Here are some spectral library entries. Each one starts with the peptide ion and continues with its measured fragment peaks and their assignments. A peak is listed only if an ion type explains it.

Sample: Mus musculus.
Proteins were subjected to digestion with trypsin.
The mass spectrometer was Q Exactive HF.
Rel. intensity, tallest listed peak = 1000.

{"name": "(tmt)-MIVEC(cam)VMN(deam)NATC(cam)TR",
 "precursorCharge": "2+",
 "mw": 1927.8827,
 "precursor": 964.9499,
 "ions": [[133.043,53,"immonium C(cam)"],[158.093,88,"y1-NH3"],[175.119,205,"y1"],[230.077,49,"N(deam)N internal"],[230.171,993,"intact tag"],[234.091,41,"TC(cam)-CO internal"],[259.140,85,"y2-NH3"],[262.086,63,"TC(cam) internal"],[276.167,58,"y2"],[301.115,21,"N(deam)NA internal"],[333.216,313,"a1"],[361.211,727,"b1"],[371.139,19,"VEC(cam)-H2O internal"],[389.149,60,"VEC(cam) internal"],[436.198,36,"y3"],[446.300,118,"a2"],[474.295,493,"b2"],[520.219,49,"y4-NH3"],[545.369,38,"a3"],[573.364,194,"b3"],[608.283,67,"y5"],[674.412,47,"a4"],[702.407,189,"b4"],[704.315,42,"y6-H2O"],[705.299,99,"y6-NH3"],[722.326,1000,"y6"],[819.342,40,"y7-H2O"],[834.443,110,"a5"],[837.354,137,"y7"],[862.438,186,"b5"],[933.509,49,"a6"],[961.506,71,"b6"],[968.395,41,"y8"],[1092.550,36,"b7"],[1207.570,38,"b8"],[1227.493,38,"y10"],[1321.618,18,"b9"],[1356.537,36,"y11"],[1455.605,42,"y12"]]}
Est. probability: 99%

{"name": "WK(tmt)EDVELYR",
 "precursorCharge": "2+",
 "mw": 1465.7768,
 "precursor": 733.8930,
 "ions": [[136.076,376,"immonium Y"],[158.093,182,"y1-NH3"],[159.092,367,"immonium W"],[175.119,665,"y1"],[230.170,1000,"intact tag"],[321.156,214,"y2-NH3"],[338.182,96,"y2"],[344.144,112,"EDV internal"],[434.239,85,"y3-NH3"],[451.266,347,"y3"],[544.345,149,"b2"],[580.308,65,"y4"],[602.333,82,"K(tmt)ED internal"],[679.378,454,"y5"],[788.413,377,"b4"],[794.403,106,"y6"],[887.482,69,"b5"],[988.529,74,"a6"],[1016.525,136,"b6"],[1017.529,163,"b6 13C"]]}
Est. probability: 99%

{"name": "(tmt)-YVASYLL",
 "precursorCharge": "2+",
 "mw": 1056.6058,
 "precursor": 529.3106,
 "ions": [[132.102,107,"y1"],[136.076,1000,"immonium Y"],[230.171,609,"intact tag"],[245.186,68,"y2"],[365.239,177,"a1"],[393.234,625,"b1"],[464.308,177,"a2"],[492.302,551,"b2"],[535.345,102,"a3"],[563.340,975,"b3"],[622.377,310,"a4"],[632.362,680,"b4-H2O"],[650.372,995,"b4"],[785.440,254,"a5"],[795.425,81,"b5-H2O"],[813.435,52,"b5"]]}
Est. probability: 95%